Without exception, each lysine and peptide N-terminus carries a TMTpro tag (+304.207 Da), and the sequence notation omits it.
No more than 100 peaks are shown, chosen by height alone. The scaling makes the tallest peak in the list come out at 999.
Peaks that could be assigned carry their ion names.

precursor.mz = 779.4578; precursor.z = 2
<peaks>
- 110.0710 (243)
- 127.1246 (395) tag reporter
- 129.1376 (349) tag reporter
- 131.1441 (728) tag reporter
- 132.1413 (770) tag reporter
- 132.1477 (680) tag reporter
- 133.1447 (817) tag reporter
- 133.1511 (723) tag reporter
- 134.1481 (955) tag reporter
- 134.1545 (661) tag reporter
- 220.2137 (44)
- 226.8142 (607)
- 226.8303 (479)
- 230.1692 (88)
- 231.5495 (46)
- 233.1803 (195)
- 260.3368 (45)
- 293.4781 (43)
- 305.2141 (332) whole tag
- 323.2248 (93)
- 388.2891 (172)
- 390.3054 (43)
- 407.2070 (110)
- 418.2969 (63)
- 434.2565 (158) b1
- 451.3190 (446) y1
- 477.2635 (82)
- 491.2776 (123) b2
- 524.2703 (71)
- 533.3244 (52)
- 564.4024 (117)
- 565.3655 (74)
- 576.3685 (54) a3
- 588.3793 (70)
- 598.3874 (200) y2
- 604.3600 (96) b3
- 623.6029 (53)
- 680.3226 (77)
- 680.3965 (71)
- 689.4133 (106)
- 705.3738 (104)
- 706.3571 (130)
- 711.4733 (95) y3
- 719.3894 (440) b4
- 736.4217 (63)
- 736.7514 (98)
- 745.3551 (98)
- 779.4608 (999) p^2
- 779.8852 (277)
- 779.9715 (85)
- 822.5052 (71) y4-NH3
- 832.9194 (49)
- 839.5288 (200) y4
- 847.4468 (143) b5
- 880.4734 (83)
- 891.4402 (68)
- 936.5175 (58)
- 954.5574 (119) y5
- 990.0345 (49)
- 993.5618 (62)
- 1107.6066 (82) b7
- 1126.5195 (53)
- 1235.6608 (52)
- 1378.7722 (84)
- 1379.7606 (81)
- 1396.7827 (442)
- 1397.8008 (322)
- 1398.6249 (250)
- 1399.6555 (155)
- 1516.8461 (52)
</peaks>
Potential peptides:
1. EGLN[+0.9840]QIFK (confidence 50%)
2. EGLN[+0.9840]QLFK (confidence 50%)
Measured neutral mass: 1556.901 Da

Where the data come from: The proteins underwent trypsin digestion. Data acquired on Orbitrap Fusion Lumos.